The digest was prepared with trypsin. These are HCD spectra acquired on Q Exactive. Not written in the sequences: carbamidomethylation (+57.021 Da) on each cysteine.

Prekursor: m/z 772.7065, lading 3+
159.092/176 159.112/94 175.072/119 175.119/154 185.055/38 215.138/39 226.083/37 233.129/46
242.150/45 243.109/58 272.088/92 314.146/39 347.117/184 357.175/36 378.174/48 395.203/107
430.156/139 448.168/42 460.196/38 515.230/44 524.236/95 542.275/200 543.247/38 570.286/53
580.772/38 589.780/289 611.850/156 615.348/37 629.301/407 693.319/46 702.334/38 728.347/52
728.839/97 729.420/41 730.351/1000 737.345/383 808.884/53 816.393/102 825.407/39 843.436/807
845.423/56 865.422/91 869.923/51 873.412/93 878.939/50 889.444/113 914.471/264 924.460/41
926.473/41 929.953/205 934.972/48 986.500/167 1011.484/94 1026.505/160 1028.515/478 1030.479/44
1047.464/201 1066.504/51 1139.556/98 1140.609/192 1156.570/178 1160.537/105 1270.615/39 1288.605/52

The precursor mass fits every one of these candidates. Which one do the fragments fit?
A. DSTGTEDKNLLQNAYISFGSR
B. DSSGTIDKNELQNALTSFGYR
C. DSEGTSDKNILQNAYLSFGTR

B, DSSGTIDKNELQNALTSFGYR. How many b and y ions does each candidate match? 1 for A, 18 for B and 11 for C.

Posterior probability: 99%
Labelled peaks: 175.119 (y1) | 395.203 (y3) | 542.275 (y4) | 629.301 (y5) | 730.351 (y6) | 843.436 (y7) | 914.471 (y8) | 1028.515 (y9) | 1156.570 (y10) | 934.972 (y16^2+) | 347.117 (b4) | 448.168 (b5) | 1047.464 (b10) | 524.236 (b10^2+) | 1160.537 (b11) | 580.772 (b11^2+) | 1288.605 (b12) | 737.345 (b14^2+) | 378.174 (y3-NH3) | 1011.484 (y9-NH3) | 1139.556 (y10-NH3) | 570.286 (y10-NH3^2+) | 869.923 (y15-NH3^2+) | 926.473 (y16-NH3^2+) | 185.055 (b2-H2O) | 272.088 (b3-H2O) | 430.156 (b5-H2O) | 543.247 (b6-H2O) | 515.230 (b10-H2O^2+) | 1270.615 (b12-H2O) | 693.319 (b13-NH3^2+) | 728.347 (b14-H2O^2+) | 728.839 (b14-NH3^2+) | 175.072 (a2) | 215.138 (int(TI)) | 242.150 (int(LQ)) | 243.109 (int(QN)) | 314.146 (int(QNA)) | 357.175 (int(NEL))